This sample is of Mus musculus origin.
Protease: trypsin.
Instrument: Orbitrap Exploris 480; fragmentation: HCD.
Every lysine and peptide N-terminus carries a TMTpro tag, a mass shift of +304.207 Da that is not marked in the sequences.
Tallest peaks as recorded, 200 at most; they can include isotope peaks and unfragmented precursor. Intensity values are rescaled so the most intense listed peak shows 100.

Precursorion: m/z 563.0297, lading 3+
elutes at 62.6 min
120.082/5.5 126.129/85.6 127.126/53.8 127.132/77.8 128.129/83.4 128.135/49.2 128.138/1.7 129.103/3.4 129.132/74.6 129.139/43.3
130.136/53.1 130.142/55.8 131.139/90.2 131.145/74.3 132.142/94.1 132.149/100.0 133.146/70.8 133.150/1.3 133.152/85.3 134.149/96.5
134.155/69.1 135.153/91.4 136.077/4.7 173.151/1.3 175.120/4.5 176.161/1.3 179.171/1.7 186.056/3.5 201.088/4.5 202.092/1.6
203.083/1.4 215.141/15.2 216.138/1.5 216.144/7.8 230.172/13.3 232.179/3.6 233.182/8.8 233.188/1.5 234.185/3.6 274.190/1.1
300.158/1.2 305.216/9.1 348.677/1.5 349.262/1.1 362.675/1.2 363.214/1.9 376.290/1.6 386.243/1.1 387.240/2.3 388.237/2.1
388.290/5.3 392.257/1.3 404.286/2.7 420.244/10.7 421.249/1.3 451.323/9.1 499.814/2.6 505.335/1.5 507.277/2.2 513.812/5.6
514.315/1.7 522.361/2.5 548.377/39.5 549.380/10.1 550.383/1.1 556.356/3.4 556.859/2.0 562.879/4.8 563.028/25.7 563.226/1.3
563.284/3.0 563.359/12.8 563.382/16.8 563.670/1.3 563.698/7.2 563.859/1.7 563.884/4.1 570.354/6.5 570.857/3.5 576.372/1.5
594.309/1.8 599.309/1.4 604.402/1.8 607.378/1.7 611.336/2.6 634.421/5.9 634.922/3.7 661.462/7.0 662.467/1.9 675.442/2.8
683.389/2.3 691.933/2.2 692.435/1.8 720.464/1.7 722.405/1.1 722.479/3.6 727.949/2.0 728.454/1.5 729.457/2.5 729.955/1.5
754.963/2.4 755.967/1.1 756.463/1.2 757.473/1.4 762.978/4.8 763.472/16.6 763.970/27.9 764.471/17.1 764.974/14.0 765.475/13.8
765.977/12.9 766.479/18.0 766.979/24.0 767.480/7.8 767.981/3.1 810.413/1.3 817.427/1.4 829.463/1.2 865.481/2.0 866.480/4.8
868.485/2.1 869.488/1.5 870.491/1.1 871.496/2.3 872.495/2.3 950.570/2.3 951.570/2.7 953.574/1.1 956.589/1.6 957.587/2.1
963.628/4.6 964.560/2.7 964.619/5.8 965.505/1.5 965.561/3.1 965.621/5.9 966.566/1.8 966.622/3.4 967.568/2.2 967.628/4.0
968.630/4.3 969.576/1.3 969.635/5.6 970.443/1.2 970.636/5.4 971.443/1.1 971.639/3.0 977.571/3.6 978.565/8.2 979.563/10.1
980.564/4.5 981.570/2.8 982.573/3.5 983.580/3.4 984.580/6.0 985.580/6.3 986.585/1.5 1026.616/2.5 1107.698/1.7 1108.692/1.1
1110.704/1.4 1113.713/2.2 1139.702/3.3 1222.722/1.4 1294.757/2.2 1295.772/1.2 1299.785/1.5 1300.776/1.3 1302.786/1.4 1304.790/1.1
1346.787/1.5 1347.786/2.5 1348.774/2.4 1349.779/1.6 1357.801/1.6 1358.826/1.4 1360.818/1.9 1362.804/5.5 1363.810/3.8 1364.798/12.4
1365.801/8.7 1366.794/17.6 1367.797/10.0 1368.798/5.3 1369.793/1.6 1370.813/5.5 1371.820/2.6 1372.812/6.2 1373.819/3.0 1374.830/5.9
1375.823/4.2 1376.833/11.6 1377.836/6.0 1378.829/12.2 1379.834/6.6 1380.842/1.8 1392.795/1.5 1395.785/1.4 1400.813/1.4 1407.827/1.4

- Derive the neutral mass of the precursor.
  Applying (m/z − 1.00728) × 3 yields 1686.067 Da.

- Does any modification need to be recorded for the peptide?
  No, none to report.

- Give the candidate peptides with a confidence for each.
  DSSKLPK 99%

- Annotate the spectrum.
  y1 (451.323), y2 (548.377), y3 (661.462), y6 2+ (634.421), b1 (420.244), b2 (507.277), b3 (594.309), b4 (1026.616), b4 2+ (513.812), b5 (1139.702), b5 2+ (570.354), precursor 3+ (563.028), intact tag (305.216), tag reporter (126.129), tag reporter (127.126), tag reporter (127.132), tag reporter (128.129), tag reporter (128.135), tag reporter (128.138), tag reporter (129.132), tag reporter (129.139), tag reporter (130.136), tag reporter (130.142), tag reporter (131.139), tag reporter (131.145), tag reporter (132.142), tag reporter (132.149), tag reporter (133.146), tag reporter (133.150), tag reporter (133.152), tag reporter (134.149), tag reporter (134.155), tag reporter (135.153), b1 isotope (421.249), b4 2+ isotope (514.315), y2 isotope (549.380), y2 2nd isotope (550.383), precursor 3+ isotope (563.359), precursor 3+ 2nd isotope (563.698), b5 2+ isotope (570.857), y6 2+ isotope (634.922), y3 isotope (662.467)

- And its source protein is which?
  Cdc42 effector protein 4 (Cdc42ep4, Q9JM96), residues 129 to 135.

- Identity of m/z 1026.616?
  The ion b4 gives the peak at m/z 1026.616; it corresponds to the first 4 residues (DSSK), charge 1+.